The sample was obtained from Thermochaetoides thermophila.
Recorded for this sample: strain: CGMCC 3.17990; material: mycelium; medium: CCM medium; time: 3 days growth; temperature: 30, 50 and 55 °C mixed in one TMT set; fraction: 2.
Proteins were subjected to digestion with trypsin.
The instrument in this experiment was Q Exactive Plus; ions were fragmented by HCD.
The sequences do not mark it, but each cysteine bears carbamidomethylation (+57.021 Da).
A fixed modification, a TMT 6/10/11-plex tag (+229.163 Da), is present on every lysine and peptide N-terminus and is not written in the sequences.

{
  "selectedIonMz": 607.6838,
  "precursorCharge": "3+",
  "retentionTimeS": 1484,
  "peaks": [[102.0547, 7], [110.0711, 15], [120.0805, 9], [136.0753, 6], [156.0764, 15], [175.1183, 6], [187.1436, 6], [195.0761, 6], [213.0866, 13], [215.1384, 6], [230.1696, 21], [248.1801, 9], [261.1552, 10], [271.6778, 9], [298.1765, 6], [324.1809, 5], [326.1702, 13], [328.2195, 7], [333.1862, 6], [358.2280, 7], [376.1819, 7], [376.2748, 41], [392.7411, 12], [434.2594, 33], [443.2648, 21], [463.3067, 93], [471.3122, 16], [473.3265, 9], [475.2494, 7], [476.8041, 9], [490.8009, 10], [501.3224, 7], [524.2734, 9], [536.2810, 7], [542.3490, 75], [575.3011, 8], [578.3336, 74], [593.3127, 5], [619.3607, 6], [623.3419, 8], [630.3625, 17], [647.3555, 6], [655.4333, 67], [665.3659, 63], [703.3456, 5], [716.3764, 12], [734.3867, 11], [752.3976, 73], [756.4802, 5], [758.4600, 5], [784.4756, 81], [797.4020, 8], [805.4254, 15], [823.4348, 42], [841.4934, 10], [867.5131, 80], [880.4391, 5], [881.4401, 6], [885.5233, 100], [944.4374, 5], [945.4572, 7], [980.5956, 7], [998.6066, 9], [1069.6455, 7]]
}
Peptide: QLALETLASSN[+0.9840]SK
Conf.: confident, 99%
Modified residues: deamidation on N11
Molecular formula: C73[13C]8H139N17[15N]2O27
Calculated monoisotopic mass: 1820.0297 Da
Precursor error: -0.1 ppm
Backbone bonds with an ion: 12 of 12
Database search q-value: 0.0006
Protein match: Importin-95 (CTHT_0012280, G0S143)
Position in protein: 98-110
Measured neutral mass: 1820.030 Da
Assigned peaks: 102.0547 (immonium E) | 187.1436 (internal-TL-CO) | 215.1384 (internal-TL) | 230.1696 (intact tag) | 324.1809 (y4-H2O^2) | 333.1862 (y4^2) | 358.2280 (b1) | 376.2748 (y1) | 463.3067 (y2) | 471.3122 (b2) | 542.3490 (b3) | 578.3336 (y3) | 647.3555 (y4-H2O) | 655.4333 (b4) | 665.3659 (y4) | 734.3867 (y5-H2O) | 752.3976 (y5) | 756.4802 (a5) | 784.4756 (b5) | 805.4254 (y6-H2O) | 823.4348 (y6) | 867.5131 (b6-H2O) | 885.5233 (b6) | 980.5956 (b7-H2O) | 998.6066 (b7) | 1069.6455 (b8)